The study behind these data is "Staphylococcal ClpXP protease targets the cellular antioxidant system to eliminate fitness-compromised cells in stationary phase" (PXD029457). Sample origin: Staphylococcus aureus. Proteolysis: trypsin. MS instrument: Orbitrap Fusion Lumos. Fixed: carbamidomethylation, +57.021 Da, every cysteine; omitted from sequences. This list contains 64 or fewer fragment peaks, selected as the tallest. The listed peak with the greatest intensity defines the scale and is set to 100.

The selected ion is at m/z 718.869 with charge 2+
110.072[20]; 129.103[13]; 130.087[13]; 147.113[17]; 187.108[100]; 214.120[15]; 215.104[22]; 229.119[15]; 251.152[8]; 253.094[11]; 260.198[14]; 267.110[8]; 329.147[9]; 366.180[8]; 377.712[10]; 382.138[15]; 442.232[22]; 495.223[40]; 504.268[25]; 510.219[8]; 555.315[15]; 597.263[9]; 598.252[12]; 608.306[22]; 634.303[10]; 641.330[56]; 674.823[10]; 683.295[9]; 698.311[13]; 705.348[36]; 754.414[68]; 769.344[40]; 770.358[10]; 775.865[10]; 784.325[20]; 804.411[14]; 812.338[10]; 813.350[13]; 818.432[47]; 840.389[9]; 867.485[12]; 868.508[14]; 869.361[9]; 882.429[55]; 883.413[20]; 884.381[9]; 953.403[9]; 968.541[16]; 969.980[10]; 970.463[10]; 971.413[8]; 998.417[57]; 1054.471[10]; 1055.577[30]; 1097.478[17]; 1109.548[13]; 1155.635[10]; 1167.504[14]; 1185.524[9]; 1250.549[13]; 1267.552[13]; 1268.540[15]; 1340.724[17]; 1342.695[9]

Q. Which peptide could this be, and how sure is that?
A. LDVNIIATSDM[Oxidation]TK
Confidence: 99%
Could also be: none close

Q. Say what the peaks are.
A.
147.113	y1 +K
510.219	y4 +DM[Oxidation]T
597.263	y5 +S
698.311	y6 +T
769.344	y7 +A
882.429	y8 +I
1109.548	y10 +NI
229.119	b2 +LD
442.232	b4 +VN
555.315	b5 +I
129.103	y1-H2O
130.087	y1-NH3
634.303	y6-CH4SO
705.348	y7-CH4SO
818.432	y8-CH4SO
Apparently also in the isolation window: DVTTEHEGEVSTILHDEIK (3+), giving b2 215.104, y2 260.198, y4 504.268, y5 641.330, y6 754.414, b8 869.361, y8 968.541, b9 998.417, y9 1055.577, b10 1097.478